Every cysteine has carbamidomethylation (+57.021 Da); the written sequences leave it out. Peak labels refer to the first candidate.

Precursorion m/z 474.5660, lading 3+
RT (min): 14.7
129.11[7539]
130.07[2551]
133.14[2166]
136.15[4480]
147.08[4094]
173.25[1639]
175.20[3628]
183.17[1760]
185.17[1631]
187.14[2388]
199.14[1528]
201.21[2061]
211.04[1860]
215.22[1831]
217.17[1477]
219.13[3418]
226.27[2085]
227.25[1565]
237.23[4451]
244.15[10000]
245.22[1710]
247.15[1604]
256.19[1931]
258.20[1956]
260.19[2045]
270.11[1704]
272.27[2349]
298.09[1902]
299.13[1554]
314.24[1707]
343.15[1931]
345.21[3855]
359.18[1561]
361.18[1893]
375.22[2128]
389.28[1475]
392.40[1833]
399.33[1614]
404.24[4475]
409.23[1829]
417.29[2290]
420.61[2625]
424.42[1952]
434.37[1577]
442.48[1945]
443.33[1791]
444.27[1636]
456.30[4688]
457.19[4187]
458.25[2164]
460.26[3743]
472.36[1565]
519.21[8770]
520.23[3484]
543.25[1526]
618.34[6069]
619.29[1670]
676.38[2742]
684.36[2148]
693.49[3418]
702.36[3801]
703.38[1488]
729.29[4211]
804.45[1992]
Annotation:
147.08  y1 +K
244.15  y2 +P
404.24  y3 +C
260.19  b2 +KM
361.18  b3 +T
460.26  b4 +V
676.38  b6 +TD
804.45  b7 +Q
129.11  y1-H2O
343.15  b3-H2O
543.25  b5-H2O
What it could be:
1. KMTVTDQVNCPK picked at isotope +1 [more likely than not, 80%]
2. something else [less likely, 20%]

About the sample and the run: This one is from Homo sapiens. CSF (1 mL) taken before anesthetic administration, centrifuged within one hour, stored at -80 °C; label-free LC-MS/MS on an Orbitrap Fusion Lumos. Recorded for this sample: material: cerebrospinal fluid; clinical group: preeclampsia. Peptides were produced with trypsin as the protease. Run on Orbitrap Fusion Lumos. MS2 resolution: low (0.5 m/z tolerance).